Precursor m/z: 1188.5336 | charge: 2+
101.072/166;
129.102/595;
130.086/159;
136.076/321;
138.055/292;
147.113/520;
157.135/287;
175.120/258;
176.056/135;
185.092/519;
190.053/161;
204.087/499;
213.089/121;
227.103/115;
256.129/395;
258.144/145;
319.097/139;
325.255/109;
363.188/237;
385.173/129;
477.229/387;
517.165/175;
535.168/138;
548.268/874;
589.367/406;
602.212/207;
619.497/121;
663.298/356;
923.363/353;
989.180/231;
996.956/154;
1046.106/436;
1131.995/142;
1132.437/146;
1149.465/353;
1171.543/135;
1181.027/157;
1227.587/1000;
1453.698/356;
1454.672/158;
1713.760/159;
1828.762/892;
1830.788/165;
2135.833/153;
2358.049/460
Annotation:
- 101.072: immonium Q
- 129.102: y1-H2O
- 130.086: y1-NH3
- 147.113: y1
- 185.092: b2
- 227.103: int. PE
- 256.129: b3
- 258.144: y2-H2O
- 363.188: y3
- 385.173: b4
- 477.229: y4
- 548.268: y5
- 602.212: int. PEMED
- 663.298: y6
- 923.363: y8
- 1131.995: y20^2
- 1132.437: y10-NH3
- 1149.465: y10
- 1227.587: b11
- 1453.698: b13
- 1713.760: b15
Assignment: [+42.0106]-AAAETQSLREQPEMEDANSEK
ID confidence: 99%
Chemical formula: C95H154N28O41S; Mass error: -0.9 ppm; Cleavages seen: 11 of 20; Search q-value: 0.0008; Protein match: Serine/threonine-protein kinase PRP4 homolog (PRP4K, Q13523); Protein positions: 2-22

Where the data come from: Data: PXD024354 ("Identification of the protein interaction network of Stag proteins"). Sampled organism(s): Homo sapiens. Sample conditions: strain: HCT116 RAD21-mAID-mClover OsTIR1; material: chromatin-bound protein immunoprecipitate. Proteins were subjected to digestion with trypsin. Mass spectrometer: Q Exactive. Note that fragments of known charge are reported as if singly charged.